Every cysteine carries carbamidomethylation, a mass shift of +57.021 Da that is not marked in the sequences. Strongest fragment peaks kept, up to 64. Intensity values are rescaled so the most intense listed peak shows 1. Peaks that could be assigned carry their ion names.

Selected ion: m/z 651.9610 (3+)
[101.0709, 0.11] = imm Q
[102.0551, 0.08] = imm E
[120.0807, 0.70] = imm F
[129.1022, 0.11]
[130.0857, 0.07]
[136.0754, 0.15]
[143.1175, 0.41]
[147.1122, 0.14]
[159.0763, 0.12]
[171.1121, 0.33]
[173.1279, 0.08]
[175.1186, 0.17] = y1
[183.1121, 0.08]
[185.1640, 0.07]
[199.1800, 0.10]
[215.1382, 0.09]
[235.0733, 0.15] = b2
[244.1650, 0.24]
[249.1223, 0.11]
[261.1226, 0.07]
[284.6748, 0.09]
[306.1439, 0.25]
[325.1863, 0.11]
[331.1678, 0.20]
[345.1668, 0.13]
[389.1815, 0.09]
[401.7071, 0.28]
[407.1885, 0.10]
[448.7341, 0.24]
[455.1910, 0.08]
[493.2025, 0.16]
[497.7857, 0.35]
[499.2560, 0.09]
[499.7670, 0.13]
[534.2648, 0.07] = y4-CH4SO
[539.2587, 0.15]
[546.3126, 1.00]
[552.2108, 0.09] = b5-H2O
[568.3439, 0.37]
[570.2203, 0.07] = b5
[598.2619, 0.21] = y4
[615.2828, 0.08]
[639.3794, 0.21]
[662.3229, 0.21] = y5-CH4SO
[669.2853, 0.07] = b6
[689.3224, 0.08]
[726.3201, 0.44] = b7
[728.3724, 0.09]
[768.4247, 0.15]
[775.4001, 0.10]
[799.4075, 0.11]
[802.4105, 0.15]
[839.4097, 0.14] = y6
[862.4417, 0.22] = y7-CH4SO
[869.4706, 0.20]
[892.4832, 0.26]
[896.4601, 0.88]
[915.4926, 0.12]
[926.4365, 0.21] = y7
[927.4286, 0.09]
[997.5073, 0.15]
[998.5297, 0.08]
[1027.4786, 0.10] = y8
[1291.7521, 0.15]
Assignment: M[+15.9949]SSTFVGNSTSIQEM[+15.9949]FR [99%]
Mods: oxidation on M1 and oxidation on M15
Calculated mass: 1952.8608 Da
Intensity explained: 25%
Backbone bonds with an ion: 9 of 16
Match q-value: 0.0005
Species: Marchantia polymorpha
Observed mass: 1952.861 Da
Residues whose order the peaks leave open: M1-S2, S3-F5, N8-S9, I12-Q13, E14-F16
Probably mixed in: TGFTPALNYYR [z=2] - b2 159.08, b3 306.14, b4 407.19, y4 615.28, y5 728.37, y6 799.41, b8 802.41, y7 896.46, y8 997.51

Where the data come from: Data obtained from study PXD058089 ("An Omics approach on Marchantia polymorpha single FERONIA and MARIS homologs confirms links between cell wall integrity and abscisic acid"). Species sampled: Marchantia polymorpha. Sample conditions: run type: fraction series; material: thallus with rhizoids; pooled conditions: Tak-1, Tak-2, Mpfer-1, Mpmri-1; extract: strong cation exchange fractionation; fraction: SCX fraction 6. Digestion: trypsin. Tandem mass spectra were obtained on Q Exactive Plus by means of HCD fragmentation.